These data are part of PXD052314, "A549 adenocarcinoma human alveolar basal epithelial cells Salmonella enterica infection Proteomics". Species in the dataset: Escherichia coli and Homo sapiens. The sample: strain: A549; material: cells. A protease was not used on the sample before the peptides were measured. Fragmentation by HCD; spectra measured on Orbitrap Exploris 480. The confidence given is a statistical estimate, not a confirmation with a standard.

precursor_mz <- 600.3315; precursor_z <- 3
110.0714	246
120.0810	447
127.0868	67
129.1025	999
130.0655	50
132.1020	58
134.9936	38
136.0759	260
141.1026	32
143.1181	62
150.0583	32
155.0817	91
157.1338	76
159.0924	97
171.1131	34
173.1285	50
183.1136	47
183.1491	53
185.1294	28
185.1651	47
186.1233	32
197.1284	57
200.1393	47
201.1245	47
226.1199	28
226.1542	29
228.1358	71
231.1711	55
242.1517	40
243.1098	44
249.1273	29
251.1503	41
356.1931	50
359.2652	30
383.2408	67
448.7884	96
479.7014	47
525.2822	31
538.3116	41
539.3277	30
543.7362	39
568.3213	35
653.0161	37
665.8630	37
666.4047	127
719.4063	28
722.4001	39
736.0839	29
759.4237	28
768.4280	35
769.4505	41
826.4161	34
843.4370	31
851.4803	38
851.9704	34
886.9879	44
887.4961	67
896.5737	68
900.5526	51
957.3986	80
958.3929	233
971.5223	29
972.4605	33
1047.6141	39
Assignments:
132.1020  y1
231.1711  y2
359.2652  y3
896.5737  y8
448.7884  y8^2
665.8630  y12^2
722.4001  y13^2
228.1358  b2
356.1931  b3
200.1393  a2
538.3116  int(PRGNI)
666.4047  int(PRGNIK)
120.0810  imm(F)
Sequence: INQLDGFDPRGNIKVL [very strong, 99%]
Modified residues: none | Molecular formula: C80H131N23O24 | Error: -0.6 ppm | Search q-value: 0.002 | Protein: 26S proteasome regulatory subunit 7 (PSMC2, P35998) | Location: 303-318 | Observed mass: 1797.973 Da | Residues the ladder does not order: I1-N2, D5-D8, P9-I13